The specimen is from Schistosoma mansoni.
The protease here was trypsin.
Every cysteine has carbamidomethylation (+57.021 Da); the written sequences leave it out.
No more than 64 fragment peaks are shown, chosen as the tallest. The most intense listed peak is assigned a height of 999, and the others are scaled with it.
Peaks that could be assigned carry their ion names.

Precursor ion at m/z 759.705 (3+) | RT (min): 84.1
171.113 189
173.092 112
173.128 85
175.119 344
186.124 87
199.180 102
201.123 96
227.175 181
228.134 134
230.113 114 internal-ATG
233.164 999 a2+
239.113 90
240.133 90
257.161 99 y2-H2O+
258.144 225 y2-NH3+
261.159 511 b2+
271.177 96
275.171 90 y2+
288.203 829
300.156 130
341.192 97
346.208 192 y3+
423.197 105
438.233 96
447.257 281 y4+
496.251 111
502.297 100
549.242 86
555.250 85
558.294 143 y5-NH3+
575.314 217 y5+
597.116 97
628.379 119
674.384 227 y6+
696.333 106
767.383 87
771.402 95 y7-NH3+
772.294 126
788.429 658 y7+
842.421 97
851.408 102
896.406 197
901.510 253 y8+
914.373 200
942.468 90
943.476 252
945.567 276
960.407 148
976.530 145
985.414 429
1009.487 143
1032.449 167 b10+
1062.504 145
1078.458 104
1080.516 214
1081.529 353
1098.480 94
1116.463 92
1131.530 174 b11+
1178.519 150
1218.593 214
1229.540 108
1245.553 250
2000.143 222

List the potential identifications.
FLATGSHTGCVNMINVQTAQK, high, 99%

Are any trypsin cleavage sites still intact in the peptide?
It has none.

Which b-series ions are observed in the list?
b2, b10 and b11.

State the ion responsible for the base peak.
Ion: a2+. m/z: 233.164. Corresponds to the first 2 residues (FL), charge 1+, minus CO.